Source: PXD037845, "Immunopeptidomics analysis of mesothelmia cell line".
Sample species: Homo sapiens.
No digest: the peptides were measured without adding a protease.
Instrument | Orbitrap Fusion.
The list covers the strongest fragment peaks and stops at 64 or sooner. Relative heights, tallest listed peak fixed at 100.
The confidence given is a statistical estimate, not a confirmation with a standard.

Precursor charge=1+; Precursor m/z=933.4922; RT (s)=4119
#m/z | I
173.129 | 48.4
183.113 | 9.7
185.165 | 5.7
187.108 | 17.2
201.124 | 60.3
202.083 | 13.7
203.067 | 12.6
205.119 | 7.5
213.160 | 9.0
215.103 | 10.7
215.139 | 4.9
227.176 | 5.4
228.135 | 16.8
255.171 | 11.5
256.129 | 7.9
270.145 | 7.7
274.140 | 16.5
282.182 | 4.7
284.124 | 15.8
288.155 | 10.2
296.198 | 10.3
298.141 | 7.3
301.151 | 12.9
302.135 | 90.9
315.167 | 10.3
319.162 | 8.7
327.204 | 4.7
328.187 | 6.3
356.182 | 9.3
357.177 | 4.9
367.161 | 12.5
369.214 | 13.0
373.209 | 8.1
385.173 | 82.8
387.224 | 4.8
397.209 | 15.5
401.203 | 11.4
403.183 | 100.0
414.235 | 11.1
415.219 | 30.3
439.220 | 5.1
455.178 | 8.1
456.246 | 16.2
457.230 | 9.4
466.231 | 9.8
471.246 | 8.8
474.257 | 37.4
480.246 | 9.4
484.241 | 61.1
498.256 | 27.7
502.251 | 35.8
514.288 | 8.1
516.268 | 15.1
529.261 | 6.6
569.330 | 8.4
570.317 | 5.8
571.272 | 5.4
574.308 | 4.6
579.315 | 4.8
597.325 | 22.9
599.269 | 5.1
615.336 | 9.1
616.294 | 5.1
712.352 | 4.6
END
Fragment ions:
205.12 → y2
319.16 → y3
201.12 → b2
288.16 → b3
403.18 → b4
502.25 → b5
615.34 → b6
187.11 → y2-H2O
301.15 → y3-H2O
414.24 → y4-H2O
415.22 → y4-NH3
514.29 → y5-NH3
385.17 → b4-H2O
484.24 → b5-H2O
597.33 → b6-H2O
712.35 → b7-NH3
173.13 → a2
474.26 → a5
185.17 → int. VL-CO
202.08 → int. NS
203.07 → int. SD
213.16 → int. VL
215.10 → int. DV
228.14 → int. LN
284.12 → int. VSD-H2O
302.14 → int. VSD
315.17 → int. LNS
327.20 → int. VLN
328.19 → int. DVL
401.20 → int. VSDV
Possible sequences:
- TVSDVLNSV, confident, 99%
Modifications: none
Chemical formula: C39H68N10O16
Monoisotopic mass: 932.4815 Da
Protein match: Conserved oligomeric Golgi complex subunit 2 (COG2, Q14746)
Location: 649-657
Precursor neutral mass: 932.485 Da